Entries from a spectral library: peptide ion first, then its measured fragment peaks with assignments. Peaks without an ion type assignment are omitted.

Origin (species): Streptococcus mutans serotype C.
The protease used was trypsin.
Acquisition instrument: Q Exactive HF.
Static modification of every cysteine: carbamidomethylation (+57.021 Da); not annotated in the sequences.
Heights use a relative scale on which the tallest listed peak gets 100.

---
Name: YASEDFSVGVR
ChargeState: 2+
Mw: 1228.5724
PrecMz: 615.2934
moz: [136.076, 175.119, 207.113, 235.108, 331.209, 517.310, 664.379, 779.407, 908.437, 995.477, 1066.515]
h: [100, 8, 52, 25, 8, 19, 30, 36, 16, 69, 24]
annotation: ["imm(Y)", "y(1)", "a(2)", "b(2)", "y(3)", "y(5)", "y(6)", "y(7)", "y(8)", "y(9)", "y(10)"]
Assignment confidence: 99%